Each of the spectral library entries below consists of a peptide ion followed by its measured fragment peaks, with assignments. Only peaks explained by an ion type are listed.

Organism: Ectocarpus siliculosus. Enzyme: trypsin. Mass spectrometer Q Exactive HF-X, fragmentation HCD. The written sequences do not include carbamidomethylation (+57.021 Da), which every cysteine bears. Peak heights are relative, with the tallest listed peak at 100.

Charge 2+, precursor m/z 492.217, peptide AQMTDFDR
84.045 11 imm(Q-NH3)
101.071 13 imm(Q)
104.053 12 imm(M)
120.081 20 imm(F)
172.108 7 a2
175.119 51 y1
183.077 61 b2-NH3
200.103 100 b2
437.215 34 y3
447.692 12 y7-H2O^2
552.240 17 y4
653.288 44 y5
784.330 85 y6
895.356 10 y7-NH3
Confidence: 0.99

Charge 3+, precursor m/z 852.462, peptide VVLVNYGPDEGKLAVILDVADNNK
185.165 23 VL-CO internal
199.144 100 b2
213.160 20 VL internal
312.228 75 b3
327.204 13 LVN internal
375.199 21 y3
411.296 10 b4
490.219 18 y4
561.260 30 y5
660.324 27 y6
688.397 11 b6
775.355 50 y7
888.441 54 y8
905.977 17 y17^2
934.493 38 y18^2
934.992 51 y18^2 13C
1001.524 52 y9
1016.021 24 y19^2
1073.043 51 y20^2
1100.593 27 y10
1122.578 26 y21^2
1171.621 38 y11
1179.131 20 y22^2
1284.709 15 y12
Confidence: 0.99

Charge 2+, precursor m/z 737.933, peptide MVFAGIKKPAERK
120.081 26 imm(F)
129.102 52 y1-H2O
147.114 11 y1
203.121 59 a2
231.117 60 b2
303.216 12 y2
378.184 39 b3
506.245 29 b5
513.824 29 y9^2
549.345 36 y10^2
591.335 16 a6
600.347 97 y5
619.332 11 b6
622.877 100 y11^2
664.877 21 b12^2
672.413 17 y12^2
728.450 67 y6
728.933 16 precursor-H2O^2
856.539 69 y7
875.517 19 b8
1026.640 53 y9
1097.677 27 y10
1244.756 29 y11
Confidence: 0.99

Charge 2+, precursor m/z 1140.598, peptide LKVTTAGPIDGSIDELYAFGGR
175.119 7 y1
242.186 27 b2
289.162 18 y3
323.244 9 b3-H2O
341.255 21 b3
436.229 16 y4
442.302 10 b4
507.264 20 y5
525.344 7 b5-H2O
543.352 11 b5
596.376 11 b6-H2O
614.387 27 b6
653.398 8 b7-H2O
670.330 16 y6
671.416 22 b7
783.416 11 y7
805.395 8 y15^2
881.550 8 b9
912.457 29 y8
996.572 21 b10
1027.488 15 y9
1131.599 11 precursor-H2O^2
1132.095 18 precursor-NH3^2
1227.599 9 y11
1284.623 64 y12
1399.649 29 y13
1609.788 67 y15
1666.808 100 y16
1737.852 42 y17
1838.906 29 y18
1939.954 24 y19
2039.014 8 y20
Confidence: 0.99